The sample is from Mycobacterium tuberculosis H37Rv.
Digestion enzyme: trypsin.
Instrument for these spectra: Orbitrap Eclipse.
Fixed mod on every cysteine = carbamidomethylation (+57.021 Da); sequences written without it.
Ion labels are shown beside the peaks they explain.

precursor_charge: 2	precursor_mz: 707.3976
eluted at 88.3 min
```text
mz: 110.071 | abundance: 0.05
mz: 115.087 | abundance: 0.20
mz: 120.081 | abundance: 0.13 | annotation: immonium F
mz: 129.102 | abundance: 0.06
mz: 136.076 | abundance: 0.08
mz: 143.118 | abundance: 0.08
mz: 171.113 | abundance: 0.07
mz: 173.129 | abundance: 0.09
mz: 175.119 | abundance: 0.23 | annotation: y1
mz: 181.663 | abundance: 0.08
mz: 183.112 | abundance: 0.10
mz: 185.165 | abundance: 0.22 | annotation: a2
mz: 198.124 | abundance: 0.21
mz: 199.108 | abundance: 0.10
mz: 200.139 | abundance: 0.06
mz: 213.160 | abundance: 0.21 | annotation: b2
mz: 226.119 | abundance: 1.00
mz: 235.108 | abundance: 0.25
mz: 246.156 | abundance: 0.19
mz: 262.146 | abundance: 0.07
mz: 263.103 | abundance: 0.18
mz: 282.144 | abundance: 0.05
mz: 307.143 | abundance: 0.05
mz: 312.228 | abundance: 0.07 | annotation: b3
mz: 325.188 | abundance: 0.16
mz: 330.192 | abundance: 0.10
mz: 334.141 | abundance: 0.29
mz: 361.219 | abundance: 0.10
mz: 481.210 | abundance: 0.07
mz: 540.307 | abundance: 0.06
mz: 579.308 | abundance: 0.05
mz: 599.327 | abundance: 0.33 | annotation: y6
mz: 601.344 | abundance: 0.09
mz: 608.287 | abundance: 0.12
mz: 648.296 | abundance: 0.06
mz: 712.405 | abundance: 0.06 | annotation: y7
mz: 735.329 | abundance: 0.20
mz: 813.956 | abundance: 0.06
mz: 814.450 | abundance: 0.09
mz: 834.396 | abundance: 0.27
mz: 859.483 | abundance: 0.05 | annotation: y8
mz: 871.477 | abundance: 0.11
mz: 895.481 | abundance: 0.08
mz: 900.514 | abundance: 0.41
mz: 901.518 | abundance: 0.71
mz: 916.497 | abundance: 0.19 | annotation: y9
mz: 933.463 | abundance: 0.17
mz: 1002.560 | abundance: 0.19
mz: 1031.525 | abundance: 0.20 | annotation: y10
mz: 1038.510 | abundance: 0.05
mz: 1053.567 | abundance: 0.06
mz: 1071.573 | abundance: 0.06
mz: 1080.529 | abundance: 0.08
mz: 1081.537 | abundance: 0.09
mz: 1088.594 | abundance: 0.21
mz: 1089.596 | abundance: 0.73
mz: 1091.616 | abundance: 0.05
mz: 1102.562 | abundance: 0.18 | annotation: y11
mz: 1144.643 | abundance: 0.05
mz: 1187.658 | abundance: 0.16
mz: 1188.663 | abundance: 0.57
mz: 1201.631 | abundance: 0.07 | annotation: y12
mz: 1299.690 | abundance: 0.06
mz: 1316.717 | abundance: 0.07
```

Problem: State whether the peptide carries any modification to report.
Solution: Yes, it bears deamidation on N5.

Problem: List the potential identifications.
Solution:
1) LVVAN(deam)GFLPAAQGR	almost certain